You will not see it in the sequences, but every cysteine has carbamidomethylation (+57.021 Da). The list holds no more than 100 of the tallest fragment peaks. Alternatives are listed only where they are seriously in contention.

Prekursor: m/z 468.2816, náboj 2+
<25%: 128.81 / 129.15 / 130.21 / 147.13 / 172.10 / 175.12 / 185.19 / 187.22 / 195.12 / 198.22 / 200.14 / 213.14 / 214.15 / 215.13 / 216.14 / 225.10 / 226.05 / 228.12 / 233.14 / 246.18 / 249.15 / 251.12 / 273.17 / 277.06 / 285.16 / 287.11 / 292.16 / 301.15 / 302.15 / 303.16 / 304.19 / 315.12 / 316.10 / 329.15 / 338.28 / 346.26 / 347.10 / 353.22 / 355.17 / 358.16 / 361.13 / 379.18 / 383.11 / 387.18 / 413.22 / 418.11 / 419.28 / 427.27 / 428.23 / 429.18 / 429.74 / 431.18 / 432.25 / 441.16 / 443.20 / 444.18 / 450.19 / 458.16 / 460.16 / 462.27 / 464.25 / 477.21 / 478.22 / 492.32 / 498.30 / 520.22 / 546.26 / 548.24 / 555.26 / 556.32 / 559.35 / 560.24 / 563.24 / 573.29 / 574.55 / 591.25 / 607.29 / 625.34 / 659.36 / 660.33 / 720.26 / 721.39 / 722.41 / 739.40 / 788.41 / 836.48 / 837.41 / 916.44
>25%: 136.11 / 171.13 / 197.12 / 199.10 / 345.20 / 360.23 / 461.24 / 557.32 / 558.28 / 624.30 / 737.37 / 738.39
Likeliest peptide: VVLYTGGVK
Match probability: 99%
Calculated mass: 934.5488 Da
Mass error: -0.1 ppm
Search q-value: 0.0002
Protein: Nitrogenase iron-molybdenum cofactor biosynthesis protein NifE (nifEN, Q9KJL7)
Location: 327-335
Taxon: Trichodesmium erythraeum
Precursor neutral mass: 934.549 Da
Order taken from the database: none
What each peak is:
136.11 immonium Y
147.13 y1
171.13 a2
199.10 b2
228.12 y2-H2O
246.18 y2
285.16 y3-H2O
303.16 y3
360.23 y4
443.20 y5-H2O
444.18 y5-NH3
461.24 y5
462.27 y5 M+1
607.29 y6-NH3
624.30 y6
625.34 y6 M+1
737.37 y7
836.48 y8

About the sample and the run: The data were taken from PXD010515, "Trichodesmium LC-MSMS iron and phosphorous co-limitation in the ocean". Sample: Trichodesmium erythraeum IMS101. Digestion enzyme: trypsin. Instrument | Orbitrap Fusion. MS2 resolution: low (0.5 m/z tolerance).